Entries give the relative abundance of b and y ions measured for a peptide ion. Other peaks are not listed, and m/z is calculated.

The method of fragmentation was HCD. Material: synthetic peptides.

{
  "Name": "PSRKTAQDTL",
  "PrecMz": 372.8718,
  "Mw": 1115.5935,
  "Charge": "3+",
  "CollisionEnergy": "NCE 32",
  "moz": [132.102,185.092,233.150,321.190,341.193,385.219,442.733,469.288,493.257,641.373,769.432,884.458],
  "rel": [100,7,10,29,35,43,39,12,17,23,31,9],
  "annotation": ["y1","b2","y2","b6++","b3","b7++","b8++","b4","b9++","b6","b7","b8"]
}

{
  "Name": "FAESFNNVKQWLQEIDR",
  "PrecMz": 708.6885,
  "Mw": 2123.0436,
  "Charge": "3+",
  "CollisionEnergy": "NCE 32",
  "moz": [175.119,219.113,290.146,330.669,348.155,387.211,403.230,435.187,532.273,582.256,583.285,608.328,657.862,660.331,714.883,771.905,773.415,810.342,845.439,888.955,909.410,953.476,959.495,988.995,1087.553,1165.564,1215.648,1314.716,1351.643,1428.759],
  "rel": [32,100,12,1,18,1,19,8,32,1,1,16,7,67,12,23,45,1,27,66,4,83,46,45,42,5,33,6,1,3],
  "annotation": ["y1","b2","y2","y5++","b3","y6++","y3","b4","y4","b5","b10++","y9++","y10++","y5","y11++","y12++","y6","b7","y13++","y14++","b8","y15++","y7","y16++","y8","b10","y9","y10","b11","y11"]
}

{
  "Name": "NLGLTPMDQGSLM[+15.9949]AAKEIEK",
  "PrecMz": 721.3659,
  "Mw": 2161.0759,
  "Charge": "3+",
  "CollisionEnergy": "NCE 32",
  "moz": [147.113,228.134,276.155,285.156,389.239,499.287,518.282,718.359,783.879,788.451,832.405,882.929,935.487,939.471,967.982,1192.624],
  "rel": [15,72,13,46,5,10,14,5,4,13,100,29,10,5,22,6],
  "annotation": ["y1","b2","y2","b3","y3","b5","y4","y13++","y14++","y7","y15++","y16++","y8","y17++","y18++","y11"]
}

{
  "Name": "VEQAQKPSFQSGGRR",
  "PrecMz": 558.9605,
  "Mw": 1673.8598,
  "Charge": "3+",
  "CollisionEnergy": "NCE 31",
  "moz": [175.119,223.135,229.118,266.651,330.680,357.177,388.242,404.215,428.214,445.263,447.731,496.257,532.295,556.273,560.305,624.334,659.852,660.354,684.367,723.882,750.881,788.403,991.507],
  "rel": [8,1,30,2,2,17,1,1,7,3,2,65,4,3,39,43,97,78,1,100,2,32,3],
  "annotation": ["y1","y4++","b2","y5++","y6++","b3","y3","y7++","b4","y4","y8++","y9++","y5","b5","y10++","y11++","y12++","y6","b6","y13++","b14++","y14++","y9"]
}

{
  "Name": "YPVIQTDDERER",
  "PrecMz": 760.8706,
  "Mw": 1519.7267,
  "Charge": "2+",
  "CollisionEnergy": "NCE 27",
  "moz": [175.119,261.123,360.192,460.263,473.276,581.278,589.305,601.334,679.339,704.332,817.409,819.359,932.436,1161.549],
  "rel": [36,18,25,14,20,32,91,24,44,100,72,10,44,11],
  "annotation": ["y1","b2","b3","y3","b4","y9++","y4","b5","y11++","y5","b7","y6","b8","y9"]
}